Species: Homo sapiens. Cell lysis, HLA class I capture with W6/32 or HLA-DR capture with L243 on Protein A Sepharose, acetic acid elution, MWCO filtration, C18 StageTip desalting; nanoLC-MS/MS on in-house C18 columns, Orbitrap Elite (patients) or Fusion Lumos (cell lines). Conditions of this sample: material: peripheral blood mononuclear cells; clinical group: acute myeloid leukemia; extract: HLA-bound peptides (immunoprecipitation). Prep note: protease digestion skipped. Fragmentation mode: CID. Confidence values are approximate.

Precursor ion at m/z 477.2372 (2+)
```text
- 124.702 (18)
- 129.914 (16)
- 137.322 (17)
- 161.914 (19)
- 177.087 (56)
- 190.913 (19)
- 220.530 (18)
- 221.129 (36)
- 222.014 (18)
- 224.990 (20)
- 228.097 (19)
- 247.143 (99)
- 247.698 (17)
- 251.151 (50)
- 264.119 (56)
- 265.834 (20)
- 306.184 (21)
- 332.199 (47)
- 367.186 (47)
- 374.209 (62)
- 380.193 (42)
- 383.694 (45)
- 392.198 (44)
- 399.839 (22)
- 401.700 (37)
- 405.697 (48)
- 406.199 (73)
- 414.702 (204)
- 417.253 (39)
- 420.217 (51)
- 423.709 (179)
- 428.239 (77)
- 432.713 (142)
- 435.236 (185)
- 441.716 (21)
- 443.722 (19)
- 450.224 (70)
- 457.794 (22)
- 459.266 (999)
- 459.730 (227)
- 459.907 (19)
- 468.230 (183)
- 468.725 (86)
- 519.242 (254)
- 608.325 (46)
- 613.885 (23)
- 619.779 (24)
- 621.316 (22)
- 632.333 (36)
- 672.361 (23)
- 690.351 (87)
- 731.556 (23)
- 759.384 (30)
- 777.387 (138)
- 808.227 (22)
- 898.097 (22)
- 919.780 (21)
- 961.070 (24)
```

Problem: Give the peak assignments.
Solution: y2 at 177.087, y3 at 264.119, y6 at 519.242, y7 at 632.333, b4 at 435.236, b7 at 690.351, b8 at 777.387, b9^2+ at 432.713, b8-18 at 759.384, b8-18^2+ at 380.193, b9-18^2+ at 423.709, precursor-18^2+ at 468.230, precursor-17^2+ at 468.725

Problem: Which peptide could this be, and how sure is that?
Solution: SPHLPGTSSA
Est. probability: 98%

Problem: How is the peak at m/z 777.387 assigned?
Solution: m/z 777.387, ion b8, the first 8 residues (SPHLPGTS), charge 1+.

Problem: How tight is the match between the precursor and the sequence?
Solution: m/z calculated: 477.2380. Resulting error: -1.6 ppm.

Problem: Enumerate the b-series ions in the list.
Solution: b4, b7, b8 and b9.